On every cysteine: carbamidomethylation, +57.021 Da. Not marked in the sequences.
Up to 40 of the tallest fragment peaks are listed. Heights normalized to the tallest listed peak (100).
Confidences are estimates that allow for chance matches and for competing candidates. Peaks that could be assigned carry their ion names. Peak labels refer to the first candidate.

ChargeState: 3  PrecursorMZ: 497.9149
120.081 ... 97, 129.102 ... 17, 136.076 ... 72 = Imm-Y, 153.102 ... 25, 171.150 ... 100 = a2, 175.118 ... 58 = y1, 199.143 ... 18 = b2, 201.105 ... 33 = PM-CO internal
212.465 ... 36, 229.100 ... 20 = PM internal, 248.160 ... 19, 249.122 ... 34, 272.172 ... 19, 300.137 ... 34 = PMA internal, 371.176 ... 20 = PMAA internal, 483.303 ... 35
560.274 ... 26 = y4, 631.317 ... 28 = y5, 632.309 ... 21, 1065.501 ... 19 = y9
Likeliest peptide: VVPMAAYEAEQQR
Assignment confidence: very likely
PTMs: none; Monoisotopic mass: 1490.7188 Da; Precursor mass error: +2.7 ppm; Share of listed intensity explained: 59%; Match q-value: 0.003

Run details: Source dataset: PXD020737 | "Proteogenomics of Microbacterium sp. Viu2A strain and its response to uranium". Derived from Microbacterium sp. Conditions of this sample: strain: Viu2A. Protease used: trypsin. Tandem mass spectra were obtained on Q Exactive HF.